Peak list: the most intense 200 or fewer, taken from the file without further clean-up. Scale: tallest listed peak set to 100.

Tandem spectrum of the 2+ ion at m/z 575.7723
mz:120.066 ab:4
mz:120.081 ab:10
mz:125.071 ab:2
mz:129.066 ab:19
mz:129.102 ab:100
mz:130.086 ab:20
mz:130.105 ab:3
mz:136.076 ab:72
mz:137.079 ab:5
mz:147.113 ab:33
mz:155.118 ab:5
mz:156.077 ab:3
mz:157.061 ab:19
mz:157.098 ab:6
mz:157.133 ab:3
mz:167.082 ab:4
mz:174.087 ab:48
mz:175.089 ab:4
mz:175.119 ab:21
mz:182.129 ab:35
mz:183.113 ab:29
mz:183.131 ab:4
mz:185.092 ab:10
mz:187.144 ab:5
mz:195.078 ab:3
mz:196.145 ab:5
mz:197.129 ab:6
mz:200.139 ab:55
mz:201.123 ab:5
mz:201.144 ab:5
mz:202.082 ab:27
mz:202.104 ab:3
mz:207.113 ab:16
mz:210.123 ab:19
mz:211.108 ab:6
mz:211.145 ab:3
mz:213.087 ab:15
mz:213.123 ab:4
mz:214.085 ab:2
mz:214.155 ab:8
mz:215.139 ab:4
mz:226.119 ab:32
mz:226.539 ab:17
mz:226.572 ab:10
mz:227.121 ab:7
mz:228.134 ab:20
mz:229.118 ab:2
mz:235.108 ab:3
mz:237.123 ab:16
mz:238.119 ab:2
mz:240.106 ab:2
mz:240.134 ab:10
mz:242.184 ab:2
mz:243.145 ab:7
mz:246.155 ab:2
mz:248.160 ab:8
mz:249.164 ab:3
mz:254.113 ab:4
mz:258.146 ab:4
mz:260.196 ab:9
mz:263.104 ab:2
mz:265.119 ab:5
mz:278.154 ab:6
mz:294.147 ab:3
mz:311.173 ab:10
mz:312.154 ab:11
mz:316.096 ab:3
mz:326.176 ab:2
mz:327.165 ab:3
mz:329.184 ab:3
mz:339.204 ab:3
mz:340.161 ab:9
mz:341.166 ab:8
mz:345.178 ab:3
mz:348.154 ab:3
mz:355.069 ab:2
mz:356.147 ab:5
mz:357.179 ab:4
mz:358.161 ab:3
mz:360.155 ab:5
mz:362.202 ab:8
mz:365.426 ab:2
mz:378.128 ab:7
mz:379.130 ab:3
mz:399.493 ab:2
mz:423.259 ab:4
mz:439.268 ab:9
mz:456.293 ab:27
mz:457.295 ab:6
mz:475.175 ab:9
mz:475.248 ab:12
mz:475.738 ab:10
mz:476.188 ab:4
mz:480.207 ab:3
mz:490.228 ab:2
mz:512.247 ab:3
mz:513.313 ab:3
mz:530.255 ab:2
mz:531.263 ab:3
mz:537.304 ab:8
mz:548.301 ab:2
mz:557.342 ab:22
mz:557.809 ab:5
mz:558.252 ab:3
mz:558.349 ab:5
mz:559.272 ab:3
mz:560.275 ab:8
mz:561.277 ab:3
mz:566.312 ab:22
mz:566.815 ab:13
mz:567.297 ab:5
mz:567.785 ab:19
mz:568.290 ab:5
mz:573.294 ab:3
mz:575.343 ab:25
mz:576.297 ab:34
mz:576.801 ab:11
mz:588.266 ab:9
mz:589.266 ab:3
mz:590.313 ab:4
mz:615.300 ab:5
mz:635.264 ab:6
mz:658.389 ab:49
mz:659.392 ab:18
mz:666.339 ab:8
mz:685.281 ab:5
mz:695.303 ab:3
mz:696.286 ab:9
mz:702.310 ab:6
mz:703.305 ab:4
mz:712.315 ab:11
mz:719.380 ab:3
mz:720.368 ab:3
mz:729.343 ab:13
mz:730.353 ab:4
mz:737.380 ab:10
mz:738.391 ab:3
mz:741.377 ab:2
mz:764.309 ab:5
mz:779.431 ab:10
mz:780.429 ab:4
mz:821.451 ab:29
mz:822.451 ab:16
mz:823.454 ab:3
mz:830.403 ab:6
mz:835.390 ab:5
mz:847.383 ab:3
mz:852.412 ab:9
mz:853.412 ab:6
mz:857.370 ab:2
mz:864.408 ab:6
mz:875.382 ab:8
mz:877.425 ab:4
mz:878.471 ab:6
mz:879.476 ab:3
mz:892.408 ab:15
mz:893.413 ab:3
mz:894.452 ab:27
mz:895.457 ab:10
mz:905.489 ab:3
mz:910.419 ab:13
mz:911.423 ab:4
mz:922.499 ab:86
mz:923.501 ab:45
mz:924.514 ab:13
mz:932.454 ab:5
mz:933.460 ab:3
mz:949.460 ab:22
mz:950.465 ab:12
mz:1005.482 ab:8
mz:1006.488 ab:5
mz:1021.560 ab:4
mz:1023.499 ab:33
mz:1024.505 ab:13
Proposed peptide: NSPDFDLNKT
How sure: highly likely
Molecular formula: C49H75N13O19; Intensity explained: 10%; Backbone bonds with an ion: 7 of 9; Precursor neutral mass: 1149.530 Da; Specificity: one end was not made by the enzyme; Residues whose order the peaks leave open: N1-S2, D6-L7
Explained peaks:
| m/z | ion |
|---|---|
| 120.066 | y1+ |
| 120.081 | imm. F |
| 174.087 | a2+ |
| 175.089 | a2+ 13C |
| 202.082 | b2+ |
| 248.160 | y2+ |
| 249.164 | y2+ 13C |
| 345.178 | y3-NH3+ |
| 362.202 | y3+ |
| 590.313 | y5+ |
| 737.380 | y6+ |
| 852.412 | y7+ |
| 853.412 | y7+ 13C |
| 949.460 | y8+ |
| 950.465 | y8+ 13C |

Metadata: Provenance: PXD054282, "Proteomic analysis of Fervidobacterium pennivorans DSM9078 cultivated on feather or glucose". Organism(s): Fervidobacterium pennivorans DSM 9078. Proteolytic enzyme: trypsin. Run on Orbitrap Exploris 480.